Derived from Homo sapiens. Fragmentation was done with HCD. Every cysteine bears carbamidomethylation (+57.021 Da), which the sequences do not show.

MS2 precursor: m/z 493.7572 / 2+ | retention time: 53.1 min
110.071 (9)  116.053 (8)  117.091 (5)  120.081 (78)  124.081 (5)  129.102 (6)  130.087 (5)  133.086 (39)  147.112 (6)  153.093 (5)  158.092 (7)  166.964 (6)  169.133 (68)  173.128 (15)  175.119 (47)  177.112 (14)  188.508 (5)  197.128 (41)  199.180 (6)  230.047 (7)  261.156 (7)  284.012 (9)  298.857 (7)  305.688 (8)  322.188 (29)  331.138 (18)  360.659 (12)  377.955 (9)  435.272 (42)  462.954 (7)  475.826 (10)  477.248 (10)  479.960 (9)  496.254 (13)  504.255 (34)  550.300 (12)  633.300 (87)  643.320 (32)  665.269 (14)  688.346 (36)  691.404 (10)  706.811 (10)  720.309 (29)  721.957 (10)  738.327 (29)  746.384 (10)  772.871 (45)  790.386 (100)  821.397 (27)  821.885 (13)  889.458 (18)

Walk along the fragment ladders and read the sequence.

Precursor record: m/z 493.7572 | charge 2+ | neutral mass 985.500 Da.

y series, read from the C-terminus, beginning at water plus a proton (19.018):
y1 175.119: +156.101 = R
y2 322.188: +147.069 = F
y4 496.254: +174.066 = possibly S + S
y5 643.320: +147.066 = F
y6 790.386: +147.066 = F
y7 889.458: +99.072 = V
Gap from the last y ion to MH+: 97.05 = P

Partial sequence: PVFF[174.066 Da]FR.

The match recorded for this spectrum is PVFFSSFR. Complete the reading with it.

The gap of 174.066 is SS, calculated 174.064.
Its calculated mass is 985.502 Da, and the precursor gives 985.500.

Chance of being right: 0.99
Ion assignments: imm(F) 120.081; y1-NH3 158.092; a2 169.133; y1 175.119; b2 197.128; y2 322.188; y4 496.254; y5 643.320; y6 790.386; y7 889.458